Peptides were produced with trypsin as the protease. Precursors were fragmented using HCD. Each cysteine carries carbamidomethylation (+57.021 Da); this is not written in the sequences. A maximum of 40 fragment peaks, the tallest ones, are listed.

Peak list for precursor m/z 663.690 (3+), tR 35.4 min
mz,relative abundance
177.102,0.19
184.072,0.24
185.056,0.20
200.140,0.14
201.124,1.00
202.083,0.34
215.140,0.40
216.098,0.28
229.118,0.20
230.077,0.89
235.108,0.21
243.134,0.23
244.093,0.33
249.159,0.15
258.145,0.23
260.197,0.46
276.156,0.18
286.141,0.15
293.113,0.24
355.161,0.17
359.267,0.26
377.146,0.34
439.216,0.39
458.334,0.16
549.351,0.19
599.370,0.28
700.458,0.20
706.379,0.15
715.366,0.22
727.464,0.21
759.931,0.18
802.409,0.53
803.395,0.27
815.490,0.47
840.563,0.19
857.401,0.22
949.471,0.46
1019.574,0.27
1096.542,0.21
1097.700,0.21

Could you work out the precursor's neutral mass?
1988.048 Da, calculated as (m/z − 1.00728) × 3.

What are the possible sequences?
NENIKEELGFDEIVVIK - 0.99

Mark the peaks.
y2 at 260.197, y3 at 359.267, y4 at 458.334, y6 at 700.458, y7 at 815.490, y9 at 1019.574, y13^2 at 759.931, b2 at 244.093, b7 at 857.401, a2 at 216.098
Likely co-fragmented peptide: NDFFSYLYEK, 2+, precursor 663.31. Ions: b2 at 230.077, y2 at 276.156, b3 at 377.146, y3 at 439.216, y5 at 715.366, y7 at 949.471, y8 at 1096.542